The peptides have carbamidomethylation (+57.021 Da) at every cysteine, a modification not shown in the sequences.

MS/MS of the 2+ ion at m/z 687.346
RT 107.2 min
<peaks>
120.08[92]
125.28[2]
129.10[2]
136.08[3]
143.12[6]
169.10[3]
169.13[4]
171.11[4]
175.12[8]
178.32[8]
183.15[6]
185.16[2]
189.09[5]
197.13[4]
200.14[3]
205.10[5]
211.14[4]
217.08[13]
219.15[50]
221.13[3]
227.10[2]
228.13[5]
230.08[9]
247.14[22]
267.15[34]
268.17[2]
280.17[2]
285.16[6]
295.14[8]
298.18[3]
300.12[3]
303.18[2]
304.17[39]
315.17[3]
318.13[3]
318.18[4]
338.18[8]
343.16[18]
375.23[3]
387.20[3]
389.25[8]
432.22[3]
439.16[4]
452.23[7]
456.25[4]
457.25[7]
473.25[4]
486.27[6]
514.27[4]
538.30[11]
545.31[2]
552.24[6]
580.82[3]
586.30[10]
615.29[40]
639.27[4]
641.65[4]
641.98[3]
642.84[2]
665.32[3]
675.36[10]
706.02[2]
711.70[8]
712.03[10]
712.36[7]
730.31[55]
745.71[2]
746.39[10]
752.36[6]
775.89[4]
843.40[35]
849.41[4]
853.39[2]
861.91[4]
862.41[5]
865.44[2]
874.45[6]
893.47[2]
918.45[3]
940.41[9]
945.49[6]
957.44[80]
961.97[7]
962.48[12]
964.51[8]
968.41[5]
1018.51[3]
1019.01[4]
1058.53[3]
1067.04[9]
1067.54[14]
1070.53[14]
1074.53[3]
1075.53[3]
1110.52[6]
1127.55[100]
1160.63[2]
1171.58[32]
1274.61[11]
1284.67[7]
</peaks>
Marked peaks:
y1: 175.12
y2: 338.18
y3: 452.23
y4: 615.29
y5: 730.31
y6: 843.40
y7: 957.44
y8: 1070.53
y9: 1127.55
y10: 1274.61
b2: 247.14
b3: 304.17
y7-17: 940.41
y9-17: 1110.52
b5-17: 514.27
a2: 219.15
internal-GL-28: 143.12
internal-GL: 171.11
internal-LN-28: 200.14
internal-FG: 205.10
internal-LN: 228.13
internal-GLN: 285.16
internal-FGL: 318.18
internal-NLD: 343.16
internal-FGLN: 432.22
internal-LNLD: 456.25
immonium F: 120.08
immonium Y: 136.08
Candidate peptides:
1. VFGLNLDYNYR: 0.99
Mods: none
Molecular formula: C64H92N16O18
Calculated mass: 1372.6776 Da
Matched intensity: 61%
Neutral mass: 1372.677 Da
Order taken from the database: none
Another precursor seems to contribute: FFTDTPLSLGDHELPEAQAHYISR/4 at m/z 686.84, with b2 295.14, y3 375.23, y4 538.30, y5 675.36, y6 746.39, y7 874.45, y8 945.49, y9 1074.53, y10 1171.58, y11 1284.67

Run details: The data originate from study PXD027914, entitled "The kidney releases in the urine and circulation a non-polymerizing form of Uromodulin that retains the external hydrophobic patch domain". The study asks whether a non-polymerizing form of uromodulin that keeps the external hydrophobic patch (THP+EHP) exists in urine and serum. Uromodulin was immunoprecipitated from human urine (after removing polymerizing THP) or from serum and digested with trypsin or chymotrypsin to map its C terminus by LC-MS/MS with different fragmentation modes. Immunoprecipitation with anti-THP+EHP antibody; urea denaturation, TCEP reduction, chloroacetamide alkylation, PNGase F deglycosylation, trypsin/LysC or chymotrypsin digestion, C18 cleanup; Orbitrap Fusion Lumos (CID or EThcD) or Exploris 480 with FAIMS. Sample details: organism: Homo sapiens; method: Orbitrap Fusion Lumos, trypsin digest, EThcD. Enzymatic digestion was performed using trypsin. The fragmentation method was HCD.